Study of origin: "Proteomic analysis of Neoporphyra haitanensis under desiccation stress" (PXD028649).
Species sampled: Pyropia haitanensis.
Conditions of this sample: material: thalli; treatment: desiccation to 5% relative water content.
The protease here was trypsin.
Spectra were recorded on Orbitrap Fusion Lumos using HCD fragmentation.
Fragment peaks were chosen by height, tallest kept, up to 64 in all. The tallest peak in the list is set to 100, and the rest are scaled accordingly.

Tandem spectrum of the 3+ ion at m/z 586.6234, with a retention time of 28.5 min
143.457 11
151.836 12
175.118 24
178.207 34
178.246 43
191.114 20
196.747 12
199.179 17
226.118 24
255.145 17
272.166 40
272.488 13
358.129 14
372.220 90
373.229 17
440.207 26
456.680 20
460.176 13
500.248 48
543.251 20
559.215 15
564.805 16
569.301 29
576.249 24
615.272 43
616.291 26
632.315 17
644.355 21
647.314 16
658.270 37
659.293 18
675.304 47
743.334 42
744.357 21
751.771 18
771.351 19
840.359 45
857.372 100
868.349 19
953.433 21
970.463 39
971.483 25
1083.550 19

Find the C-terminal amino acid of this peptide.
Arginine (R)

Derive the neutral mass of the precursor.
Taking the proton mass 1.00728 off the m/z and then multiplying by 3 gives 1756.848 Da.

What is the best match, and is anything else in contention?
FGDNAAVIINQDNNPR (firm, 99%)

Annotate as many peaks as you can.
175.118 = y1 +R, 272.166 = y2 +P, 500.248 = y4 +NN, 615.272 = y5 +D, 743.334 = y6 +Q, 857.372 = y7 +N, 970.463 = y8 +I, 1083.550 = y9 +I, 576.249 = b6, 675.304 = b7 +V, 255.145 = y2-NH3, 840.359 = y7-NH3, 953.433 = y8-NH3, 559.215 = b6-NH3, 658.270 = b7-NH3, 771.351 = b8-NH3, 647.314 = a7

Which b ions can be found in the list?
b6 and b7.

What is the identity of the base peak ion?
The ion y7 gives the peak at m/z 857.372; it corresponds to the last 7 residues (NQDNNPR), charge 1+.

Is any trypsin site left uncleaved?
Missed sites: 0.

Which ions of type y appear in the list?
y1, y2, y4, y5, y6, y7, y8 and y9.